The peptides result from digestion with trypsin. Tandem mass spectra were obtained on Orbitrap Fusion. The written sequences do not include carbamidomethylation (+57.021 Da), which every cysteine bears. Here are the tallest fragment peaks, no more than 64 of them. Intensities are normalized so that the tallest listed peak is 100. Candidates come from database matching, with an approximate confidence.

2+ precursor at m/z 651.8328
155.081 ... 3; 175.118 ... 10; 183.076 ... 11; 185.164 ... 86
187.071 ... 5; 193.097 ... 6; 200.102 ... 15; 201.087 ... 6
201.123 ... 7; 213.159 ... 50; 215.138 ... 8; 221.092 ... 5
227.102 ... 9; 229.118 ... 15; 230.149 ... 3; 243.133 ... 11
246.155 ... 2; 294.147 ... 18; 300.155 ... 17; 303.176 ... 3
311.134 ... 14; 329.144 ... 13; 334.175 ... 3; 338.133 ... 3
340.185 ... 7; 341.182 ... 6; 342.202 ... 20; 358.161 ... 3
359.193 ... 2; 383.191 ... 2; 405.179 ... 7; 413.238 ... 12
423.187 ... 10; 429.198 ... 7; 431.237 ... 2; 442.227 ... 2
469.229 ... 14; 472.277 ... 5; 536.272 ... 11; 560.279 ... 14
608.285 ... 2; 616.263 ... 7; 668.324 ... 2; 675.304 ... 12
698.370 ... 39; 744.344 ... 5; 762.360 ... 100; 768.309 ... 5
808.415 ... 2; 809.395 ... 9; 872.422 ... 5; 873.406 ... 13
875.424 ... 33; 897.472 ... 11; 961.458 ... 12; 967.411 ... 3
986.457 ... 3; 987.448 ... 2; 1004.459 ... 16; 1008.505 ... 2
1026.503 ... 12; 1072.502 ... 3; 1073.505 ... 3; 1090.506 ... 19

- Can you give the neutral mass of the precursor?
  The m/z less the proton mass (1.00728), all multiplied by 2, is 1301.651 Da.

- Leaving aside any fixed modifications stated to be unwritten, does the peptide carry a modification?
  Yep: oxidation on M10.

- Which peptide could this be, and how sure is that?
  1. LVEAQPEIEM[Oxidation]K (very high, 99%)

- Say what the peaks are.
  int EA-H2O = 183.076, a2 = 185.164, int AQ = 200.102, int EA = 201.087, int VE-CO = 201.123, b2 = 213.159, int EI-CO = 215.138, int PE = 227.102, int VE = 229.118, y2-CH4SO = 230.149, int EI = 243.133, y2 = 294.147, int EAQ-H2O = 311.134, int EAQ = 329.144, int PEI = 340.185, b3 = 342.202, y3-CH4SO = 359.193, y3-H2O = 405.179, b4 = 413.238, y3 = 423.187, int PEIE = 469.229, y4-CH4SO = 472.277, y4 = 536.272, int PEIEM[Oxidation] = 616.263, y6-CH4SO = 698.370, y6 = 762.360, y7-H2O = 872.422, y7-NH3 = 873.406, y8 = 961.458, y9-CH4SO = 1026.503, y9-H2O = 1072.502, y9-H2O isotope = 1073.505, y9 = 1090.506
Likely co-fragmented peptide: ADLELSDEQQR (2+), giving y1 = 175.118, b2 = 187.071, b3 = 300.155, y2 = 303.176, b4 = 429.198, y3 = 431.237, y4 = 560.279, y5 = 675.304, y7 = 875.424, y8 = 1004.459